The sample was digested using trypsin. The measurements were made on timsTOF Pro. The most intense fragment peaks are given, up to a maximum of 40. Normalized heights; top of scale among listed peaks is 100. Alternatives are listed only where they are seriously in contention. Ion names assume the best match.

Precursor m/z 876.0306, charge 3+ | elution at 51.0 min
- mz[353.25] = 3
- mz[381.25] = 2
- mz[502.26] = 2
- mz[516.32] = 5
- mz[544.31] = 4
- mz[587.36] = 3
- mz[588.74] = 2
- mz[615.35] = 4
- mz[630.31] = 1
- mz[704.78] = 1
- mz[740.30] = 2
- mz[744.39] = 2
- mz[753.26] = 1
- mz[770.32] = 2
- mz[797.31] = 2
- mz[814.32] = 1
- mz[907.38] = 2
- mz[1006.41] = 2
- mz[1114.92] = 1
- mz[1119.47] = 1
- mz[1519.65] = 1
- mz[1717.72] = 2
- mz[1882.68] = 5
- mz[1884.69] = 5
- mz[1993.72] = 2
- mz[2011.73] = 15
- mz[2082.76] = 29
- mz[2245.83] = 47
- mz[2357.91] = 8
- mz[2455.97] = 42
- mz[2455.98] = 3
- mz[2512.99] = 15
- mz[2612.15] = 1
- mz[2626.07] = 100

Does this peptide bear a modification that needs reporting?
Yes: carbamidomethylation on C9, carbamidomethylation on C13 and carbamidomethylation on C20.

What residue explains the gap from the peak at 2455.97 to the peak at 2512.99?
The gap amounts to 57.02; the matching residue is glycine (G) at residue mass 57.02.

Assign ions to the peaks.
y6 = 770.32; y7 = 907.38; y9 = 1119.47; y10++ = 588.74; y14++ = 797.31; y16 = 1882.68; y17 = 2011.73; y18 = 2082.76; y19 = 2245.83; y21 = 2455.97; y22 = 2512.99; b4 = 381.25; b5 = 544.31; b6 = 615.35; b7 = 744.39; y17-H2O = 1993.72; a4 = 353.25; a5 = 516.32; a6 = 587.36; prec = 2626.07

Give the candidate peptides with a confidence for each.
LGPIYAEEC[+57.0215]DAAC[+57.0215]GPDHFSC[+57.0215]SNR
P(correct): 99%

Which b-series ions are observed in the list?
b4, b5, b6 and b7.

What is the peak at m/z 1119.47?
At m/z 1119.47 the ion is y9, which denotes the last 9 residues (PDHFSCSNR), charge 1+.

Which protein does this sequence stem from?
Serine peptidase inhibitor, Kunitz type 1 a (A0A8C1UAH3, Cyprinus carpio), residues 302 to 324 (shared; other genes: 4).